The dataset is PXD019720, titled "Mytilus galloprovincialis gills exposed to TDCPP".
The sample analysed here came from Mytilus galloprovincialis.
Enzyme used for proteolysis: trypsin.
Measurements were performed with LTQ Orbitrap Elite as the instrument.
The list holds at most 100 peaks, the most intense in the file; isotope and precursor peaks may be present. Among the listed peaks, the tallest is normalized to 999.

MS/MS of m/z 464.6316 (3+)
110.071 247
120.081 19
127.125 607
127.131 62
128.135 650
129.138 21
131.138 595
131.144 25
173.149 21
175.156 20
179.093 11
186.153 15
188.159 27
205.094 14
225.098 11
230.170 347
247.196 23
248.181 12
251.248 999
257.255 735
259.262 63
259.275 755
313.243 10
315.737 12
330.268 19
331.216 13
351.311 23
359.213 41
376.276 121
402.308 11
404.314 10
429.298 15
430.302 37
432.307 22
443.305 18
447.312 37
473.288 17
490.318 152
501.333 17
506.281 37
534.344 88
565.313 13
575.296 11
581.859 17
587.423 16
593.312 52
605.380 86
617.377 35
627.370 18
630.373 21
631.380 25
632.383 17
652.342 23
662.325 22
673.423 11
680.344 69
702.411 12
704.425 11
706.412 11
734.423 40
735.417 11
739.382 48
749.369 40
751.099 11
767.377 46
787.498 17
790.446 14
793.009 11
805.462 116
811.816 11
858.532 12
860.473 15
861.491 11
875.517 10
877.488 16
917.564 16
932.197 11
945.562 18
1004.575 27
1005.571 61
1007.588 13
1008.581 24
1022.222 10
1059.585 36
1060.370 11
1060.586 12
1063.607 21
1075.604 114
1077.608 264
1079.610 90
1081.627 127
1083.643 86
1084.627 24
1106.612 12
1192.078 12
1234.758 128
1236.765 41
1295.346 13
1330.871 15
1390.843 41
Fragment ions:
* 376.276 = y1 +K[TMT6plex]
* 447.312 = y2 +A
* 534.344 = y3 +S
* 605.380 = y4 +A
* 734.423 = y5 +E
* 805.462 = y6 +A
* 587.423 = b1 +[TMT6plex]-K[TMT6plex]
* 787.498 = b3 +AE
* 858.532 = b4 +A
* 945.562 = b5 +S
* 473.288 = b5++
* 429.298 = y2-H2O
* 230.170 = whole tag
* 127.125 = reporter ion
* 127.131 = reporter ion
* 128.135 = reporter ion
* 129.138 = reporter ion
* 131.138 = reporter ion
* 131.144 = reporter ion
Matches:
- [TMT6plex]-K[TMT6plex]AEASAK[TMT6plex], probability 0.90
Molecular formula: C53[13C]12H113N12[15N]3O17
Calculated mass: 1390.8752 Da
Error: -1.6 ppm
Share of listed intensity explained: 36%
Bond coverage: 6 of 6
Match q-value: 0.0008
Neutral mass: 1390.873 Da
Order not shown by the fragments: none